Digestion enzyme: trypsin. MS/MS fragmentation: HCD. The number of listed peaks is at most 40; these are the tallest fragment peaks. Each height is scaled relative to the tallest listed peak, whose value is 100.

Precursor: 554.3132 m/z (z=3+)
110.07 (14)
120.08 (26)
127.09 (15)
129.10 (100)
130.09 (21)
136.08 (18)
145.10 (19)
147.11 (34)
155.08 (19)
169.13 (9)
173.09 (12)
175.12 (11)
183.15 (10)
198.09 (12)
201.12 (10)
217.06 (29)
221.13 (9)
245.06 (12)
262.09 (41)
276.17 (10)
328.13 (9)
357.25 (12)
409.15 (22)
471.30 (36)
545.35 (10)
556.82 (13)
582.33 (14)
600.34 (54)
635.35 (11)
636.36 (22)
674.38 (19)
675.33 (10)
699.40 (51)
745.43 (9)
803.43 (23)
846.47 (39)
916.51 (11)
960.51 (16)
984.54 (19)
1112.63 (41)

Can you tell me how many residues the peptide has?
It has 14 residues.

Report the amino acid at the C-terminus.
Lysine, K.

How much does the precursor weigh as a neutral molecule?
(m/z − 1.00728) × 3 = 1659.918 Da.

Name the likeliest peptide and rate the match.
  ATTFKPVLEEELRK [0.99]

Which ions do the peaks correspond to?
120.08 Imm-F | 129.10 y1-H2O | 130.09 y1-NH3 | 145.10 a2 | 147.11 y1 | 155.08 b2-H2O | 173.09 b2 | 556.82 y9++ | 674.38 y5 | 745.43 b7 | 803.43 y6 | 916.51 y7 | 1112.63 y9
Apparently also in the isolation window: M(+15.99)NFVEGGPIK [z=2] - 262.09 b2 | 409.15 b3 | 471.30 y5 | 600.34 y6 | 699.40 y7 | 846.47 y8 | 960.51 y9